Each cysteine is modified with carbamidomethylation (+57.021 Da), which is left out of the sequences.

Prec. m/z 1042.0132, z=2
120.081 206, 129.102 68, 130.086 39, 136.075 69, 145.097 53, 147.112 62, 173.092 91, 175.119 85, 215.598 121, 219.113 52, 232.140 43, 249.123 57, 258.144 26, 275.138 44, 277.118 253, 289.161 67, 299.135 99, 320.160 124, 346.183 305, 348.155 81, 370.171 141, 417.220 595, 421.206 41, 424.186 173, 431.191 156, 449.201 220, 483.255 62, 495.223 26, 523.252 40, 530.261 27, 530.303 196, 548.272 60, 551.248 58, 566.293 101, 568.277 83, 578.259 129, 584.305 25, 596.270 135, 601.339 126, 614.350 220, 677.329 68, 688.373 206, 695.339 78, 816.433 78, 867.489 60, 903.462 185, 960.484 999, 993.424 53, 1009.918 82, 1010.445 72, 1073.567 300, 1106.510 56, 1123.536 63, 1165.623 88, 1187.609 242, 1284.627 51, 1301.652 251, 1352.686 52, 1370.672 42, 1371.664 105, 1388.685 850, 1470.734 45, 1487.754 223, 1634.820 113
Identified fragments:
* 120.081 = F immonium
* 145.097 = a2
* 173.092 = b2
* 175.119 = y1
* 219.113 = AF internal
* 232.140 = y2
* 249.123 = FE-CO internal
* 258.144 = IGS internal
* 277.118 = FE internal
* 289.161 = y3
* 320.160 = b3
* 346.183 = y4
* 348.155 = AFE internal
* 417.220 = y5
* 421.206 = a4
* 424.186 = FEF internal
* 431.191 = b4-H2O
* 449.201 = b4
* 495.223 = AFEF internal
* 523.252 = FEFV internal
* 530.303 = y6
* 568.277 = a5
* 578.259 = b5-H2O
* 596.270 = b5
* 601.339 = y7
* 677.329 = b6-H2O
* 688.373 = y8
* 695.339 = b6
* 816.433 = y9
* 903.462 = y10
* 960.484 = y11
* 993.424 = b9-NH3
* 1073.567 = y12
* 1106.510 = b10-NH3
* 1123.536 = b10
* 1187.609 = y13
* 1284.627 = y14-NH3
* 1301.652 = y14
* 1370.672 = y15-H2O
* 1371.664 = y15-NH3
* 1388.685 = y15
* 1470.734 = y16-NH3
* 1487.754 = y16
* 1634.820 = y17
Candidate: TAFEFVSNNIGSQSAIAGGGR
Estimated probability: 0.99
Close rivals: -
Molecular formula: C89H139N27O31
Matched intensity: 83%
Bonds covered: 19 of 20
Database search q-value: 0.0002
Neutral mass: 2082.012 Da
Order not shown by the fragments: T1-A2

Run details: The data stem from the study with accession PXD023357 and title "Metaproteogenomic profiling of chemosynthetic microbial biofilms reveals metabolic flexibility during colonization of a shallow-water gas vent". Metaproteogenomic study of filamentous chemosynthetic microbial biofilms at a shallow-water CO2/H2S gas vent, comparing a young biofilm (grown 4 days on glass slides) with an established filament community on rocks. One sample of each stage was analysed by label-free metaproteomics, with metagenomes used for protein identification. Recorded for this sample: organism: microbial mat metagenome (Epsilon- and Gammaproteobacteria); material: filamentous microbial biofilm; setting: shallow-water marine gas vent, about 3 m depth; extract: total protein, Laemmli buffer and urea, in-gel trypsin digest; method: label-free nanoLC-MS/MS, C18, Q Exactive HF, data-dependent acquisition. Digestion of the proteins employed trypsin.